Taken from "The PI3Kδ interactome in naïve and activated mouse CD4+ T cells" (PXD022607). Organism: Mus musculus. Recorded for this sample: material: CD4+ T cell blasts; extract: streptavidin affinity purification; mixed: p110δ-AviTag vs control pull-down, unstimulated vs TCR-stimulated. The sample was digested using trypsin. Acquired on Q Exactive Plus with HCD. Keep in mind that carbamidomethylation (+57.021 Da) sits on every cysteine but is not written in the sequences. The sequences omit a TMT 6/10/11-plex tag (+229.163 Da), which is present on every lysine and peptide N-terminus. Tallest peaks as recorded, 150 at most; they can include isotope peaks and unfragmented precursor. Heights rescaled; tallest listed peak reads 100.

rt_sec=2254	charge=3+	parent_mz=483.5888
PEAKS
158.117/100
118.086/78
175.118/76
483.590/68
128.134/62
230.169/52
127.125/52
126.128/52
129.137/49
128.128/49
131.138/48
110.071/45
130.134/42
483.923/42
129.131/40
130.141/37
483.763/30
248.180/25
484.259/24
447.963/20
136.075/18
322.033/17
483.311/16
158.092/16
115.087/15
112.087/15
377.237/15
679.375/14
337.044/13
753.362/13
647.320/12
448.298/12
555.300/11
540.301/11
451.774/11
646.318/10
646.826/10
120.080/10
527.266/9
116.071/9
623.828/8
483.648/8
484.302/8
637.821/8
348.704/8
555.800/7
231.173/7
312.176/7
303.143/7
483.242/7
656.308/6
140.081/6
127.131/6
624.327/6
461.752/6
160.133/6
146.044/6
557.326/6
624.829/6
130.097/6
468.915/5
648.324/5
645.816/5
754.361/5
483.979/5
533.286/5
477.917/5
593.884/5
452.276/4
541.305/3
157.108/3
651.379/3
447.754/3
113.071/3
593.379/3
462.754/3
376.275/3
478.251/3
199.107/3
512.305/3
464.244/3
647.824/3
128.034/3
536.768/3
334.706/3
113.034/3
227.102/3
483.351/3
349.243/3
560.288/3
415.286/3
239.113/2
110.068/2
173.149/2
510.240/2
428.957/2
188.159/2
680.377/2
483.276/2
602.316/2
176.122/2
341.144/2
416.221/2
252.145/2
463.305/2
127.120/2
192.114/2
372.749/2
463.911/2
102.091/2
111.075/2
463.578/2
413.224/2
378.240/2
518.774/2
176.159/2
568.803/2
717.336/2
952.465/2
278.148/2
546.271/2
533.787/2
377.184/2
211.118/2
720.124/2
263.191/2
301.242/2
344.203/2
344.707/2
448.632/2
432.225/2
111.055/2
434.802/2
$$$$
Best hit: FYRPENTHR 99%
Molecular formula: C62[13C]4H98N19[15N]O17
Monoisotopic mass: 1447.7523 Da
Mass error: -5.4 ppm
Share of listed intensity explained: 61%
Protein: DNA (cytosine-5)-methyltransferase 1 (Dnmt1, P13864)
Matched peaks: 110.07 (Imm-H) | 111.08 (Imm-H 13C) | 112.09 (Imm-R-NH3) | 120.08 (Imm-F) | 126.13 (reporter) | 127.12 (reporter) | 127.13 (reporter) | 127.13 (reporter) | 128.13 (reporter) | 128.13 (reporter) | 129.13 (reporter) | 129.14 (reporter) | 130.13 (reporter) | 130.14 (reporter) | 131.14 (reporter) | 136.08 (Imm-Y) | 157.11 (y1-H2O) | 158.09 (y1-NH3) | 175.12 (y1) | 176.12 (y1 13C) | 230.17 (cleaved tag) | 231.17 (cleaved tag 13C) | 312.18 (y2) | 341.14 (int(PEN)) | 348.70 (b3 2+) | 349.24 (a1) | 377.18 (y6 2+) | 377.24 (b1) | 378.24 (b1 13C) | 413.22 (y3) | 461.75 (b5 2+) | 477.92 (precursor-NH3 3+) | 478.25 (precursor-NH3 3+ 13C) | 483.59 (precursor 3+) | 483.92 (precursor 3+ 13C) | 484.26 (precursor 3+ 13C2) | 510.24 (y4-NH3) | 512.31 (a2) | 518.77 (b6 2+) | 527.27 (y4) | 536.77 (y8 2+) | 540.30 (b2) | 541.31 (b2 13C) | 560.29 (b7-H2O 2+) | 637.82 (b8 2+) | 656.31 (y5) | 679.38 (b3-NH3) | 680.38 (b3-NH3 13C) | 753.36 (y6) | 754.36 (y6 13C)